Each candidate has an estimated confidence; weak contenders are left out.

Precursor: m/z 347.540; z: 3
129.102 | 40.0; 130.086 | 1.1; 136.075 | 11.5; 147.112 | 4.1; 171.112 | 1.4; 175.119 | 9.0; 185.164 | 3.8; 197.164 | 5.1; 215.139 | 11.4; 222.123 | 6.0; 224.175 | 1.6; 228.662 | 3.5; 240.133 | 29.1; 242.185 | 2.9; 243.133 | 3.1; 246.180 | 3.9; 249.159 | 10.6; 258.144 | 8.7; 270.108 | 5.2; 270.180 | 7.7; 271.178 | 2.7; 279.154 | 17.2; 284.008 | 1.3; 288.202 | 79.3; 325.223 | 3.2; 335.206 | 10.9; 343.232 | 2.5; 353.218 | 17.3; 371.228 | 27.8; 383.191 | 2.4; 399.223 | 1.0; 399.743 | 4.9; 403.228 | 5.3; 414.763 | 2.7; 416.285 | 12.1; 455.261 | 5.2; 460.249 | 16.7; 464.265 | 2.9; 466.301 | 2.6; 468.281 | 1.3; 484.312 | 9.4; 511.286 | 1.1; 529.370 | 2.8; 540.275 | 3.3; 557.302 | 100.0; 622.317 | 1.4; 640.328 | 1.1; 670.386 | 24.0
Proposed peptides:
1. LEKLPGDLR (confidence 0.99)
PTMs: none | Molecular formula: C46H81N13O14 | Monoisotopic mass: 1039.6026 Da | Bond coverage: 8 of 8 | Protein: ATP-dependent RNA helicase homolog DQX1 (DQX1, Q8TE96) | Residues: 191-199 | Protein's organism: Homo sapiens | Measured neutral mass: 1039.598 Da | Order taken from the database: none
Annotated peaks:
- y5, 557.302
- y2, 288.202
- EK-18 internal, 240.133
- b3, 371.228
- y6, 670.386
- b3-18, 353.218
- y5^2, 279.154
- y4, 460.249
- a2, 215.139
- b4, 484.312
- y1, 175.119
- EK internal, 258.144
- y3, 403.228
- PGD internal, 270.108
- y8-18^2, 455.261
- y7^2, 399.743
- y5-17, 540.275
- b2, 243.133
- y8^2, 464.265
- KL internal, 242.185
- y2-17, 271.178
- b4-18, 466.301
- a3, 343.232
- LPGD internal, 383.191
- EKLP internal, 468.281

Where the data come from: The sample was sourced from Homo sapiens. The proteins underwent trypsin digestion. Fragmentation used: HCD.